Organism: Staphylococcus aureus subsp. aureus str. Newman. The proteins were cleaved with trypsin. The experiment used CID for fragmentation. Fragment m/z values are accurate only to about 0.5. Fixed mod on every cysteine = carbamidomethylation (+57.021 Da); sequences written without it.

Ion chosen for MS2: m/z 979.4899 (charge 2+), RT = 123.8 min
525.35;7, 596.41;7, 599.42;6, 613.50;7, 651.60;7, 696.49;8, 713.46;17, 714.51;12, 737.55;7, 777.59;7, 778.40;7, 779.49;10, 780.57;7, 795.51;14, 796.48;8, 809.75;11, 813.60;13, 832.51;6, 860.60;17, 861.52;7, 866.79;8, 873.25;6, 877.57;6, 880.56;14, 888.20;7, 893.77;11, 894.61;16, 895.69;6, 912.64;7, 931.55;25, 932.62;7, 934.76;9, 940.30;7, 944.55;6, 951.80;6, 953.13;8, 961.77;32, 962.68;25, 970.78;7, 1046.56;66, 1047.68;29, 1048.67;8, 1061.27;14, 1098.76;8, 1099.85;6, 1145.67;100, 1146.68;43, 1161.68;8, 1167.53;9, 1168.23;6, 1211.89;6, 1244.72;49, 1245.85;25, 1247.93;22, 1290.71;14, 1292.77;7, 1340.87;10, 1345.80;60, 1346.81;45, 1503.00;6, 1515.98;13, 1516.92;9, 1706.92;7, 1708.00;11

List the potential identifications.
AQENGLTVVDAFNFEAPK[Label:13C(6)15N(2)] (prob. 99%)

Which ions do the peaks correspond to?
599.42 y5, 713.46 y6, 860.60 y7, 931.55 y8, 1046.56 y9, 1145.67 y10, 1244.72 y11, 1345.80 y12, 1515.98 y14, 613.50 b6, 813.60 b8, 912.64 b9, 1098.76 b11, 1706.92 b16, 596.41 b6-NH3, 795.51 b8-H2O, 894.61 b9-H2O, 970.78 p-H2O^2, 861.52 y7+i, 932.62 y8+i, 1047.68 y9+i, 1099.85 b11+i, 1146.68 y10+i, 1245.85 y11+i, 1346.81 y12+i, 1516.92 y14+i

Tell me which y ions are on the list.
y5, y6, y7, y8, y9, y10, y11, y12 and y14.

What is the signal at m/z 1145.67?
m/z 1145.67 is identified as y10, representing the last 10 residues (VDAFNFEAPK), charge 1+.

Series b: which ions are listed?
b6, b8, b9, b11 and b16.

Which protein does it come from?
Large ribosomal subunit protein uL4 (rplD, A6QJ91), residues 118 to 135.